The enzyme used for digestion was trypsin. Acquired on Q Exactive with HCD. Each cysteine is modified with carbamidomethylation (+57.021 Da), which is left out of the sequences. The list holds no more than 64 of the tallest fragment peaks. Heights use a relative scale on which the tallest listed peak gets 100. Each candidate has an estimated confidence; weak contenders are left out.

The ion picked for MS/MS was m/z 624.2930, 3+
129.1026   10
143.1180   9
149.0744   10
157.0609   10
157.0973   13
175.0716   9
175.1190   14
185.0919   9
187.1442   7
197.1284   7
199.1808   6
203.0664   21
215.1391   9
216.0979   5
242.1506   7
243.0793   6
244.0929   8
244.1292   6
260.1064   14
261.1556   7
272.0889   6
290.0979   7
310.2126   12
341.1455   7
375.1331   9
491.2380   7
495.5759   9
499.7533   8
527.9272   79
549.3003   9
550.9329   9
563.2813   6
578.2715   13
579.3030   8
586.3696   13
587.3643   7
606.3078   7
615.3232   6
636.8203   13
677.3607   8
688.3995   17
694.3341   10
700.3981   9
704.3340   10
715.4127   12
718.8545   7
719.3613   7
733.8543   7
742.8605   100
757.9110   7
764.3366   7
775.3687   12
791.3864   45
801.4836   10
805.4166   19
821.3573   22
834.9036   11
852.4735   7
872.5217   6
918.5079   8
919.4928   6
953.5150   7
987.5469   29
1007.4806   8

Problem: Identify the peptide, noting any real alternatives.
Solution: SDSPPDDGFTHEGLLQR, probability 99%

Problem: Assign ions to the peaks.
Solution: 175.07 [a2], 175.12 [y1], 203.07 [b2], 272.09 [b3-18], 290.10 [b3], 527.93 [y14^3+], 579.30 [y10^2+], 586.37 [y5], 636.82 [y11^2+], 694.33 [y12^2+], 715.41 [y6], 733.85 [y13-18^2+], 742.86 [y13^2+], 791.39 [y14^2+], 834.90 [y15^2+], 852.47 [y7], 953.52 [y8]